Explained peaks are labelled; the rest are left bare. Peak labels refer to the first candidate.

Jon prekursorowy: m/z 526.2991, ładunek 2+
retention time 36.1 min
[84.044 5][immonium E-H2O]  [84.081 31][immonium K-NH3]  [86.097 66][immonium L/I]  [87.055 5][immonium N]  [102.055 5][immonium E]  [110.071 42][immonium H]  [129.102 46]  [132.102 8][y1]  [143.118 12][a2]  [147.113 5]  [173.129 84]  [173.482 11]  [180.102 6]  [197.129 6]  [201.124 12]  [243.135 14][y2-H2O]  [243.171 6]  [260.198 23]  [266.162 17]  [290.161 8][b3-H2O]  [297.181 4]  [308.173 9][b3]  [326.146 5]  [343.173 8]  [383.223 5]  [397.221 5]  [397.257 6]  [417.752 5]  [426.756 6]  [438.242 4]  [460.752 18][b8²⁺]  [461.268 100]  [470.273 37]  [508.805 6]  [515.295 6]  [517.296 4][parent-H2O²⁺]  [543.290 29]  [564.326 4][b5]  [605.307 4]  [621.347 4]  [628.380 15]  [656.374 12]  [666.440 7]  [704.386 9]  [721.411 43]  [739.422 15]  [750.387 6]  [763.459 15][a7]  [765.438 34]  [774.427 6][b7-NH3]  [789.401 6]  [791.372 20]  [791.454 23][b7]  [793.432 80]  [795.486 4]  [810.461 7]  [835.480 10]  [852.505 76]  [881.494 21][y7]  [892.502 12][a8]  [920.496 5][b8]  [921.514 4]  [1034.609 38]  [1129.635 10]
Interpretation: GLHKQNLEI (confidence 98%)
PTMs: none | Chemical formula: C46H78N14O14 | Theoretical neutral mass: 1050.5822 Da | Matched intensity: 27% | Cleavages seen: 5 of 8 | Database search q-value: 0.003
Probable co-eluting peptide: SLGERIHKL (2+), giving b2 201.124, y2 260.198, y3 397.257, b5 543.290, b6 656.374, y5 666.440, b7 793.432, y6 795.486, y7 852.505

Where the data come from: organism=Homo sapiens. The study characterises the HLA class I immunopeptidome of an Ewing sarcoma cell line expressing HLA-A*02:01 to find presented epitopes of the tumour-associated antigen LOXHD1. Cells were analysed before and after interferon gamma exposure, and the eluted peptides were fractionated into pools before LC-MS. Digestion: none; peptides measured without protease treatment. Spectrometer: Orbitrap Fusion.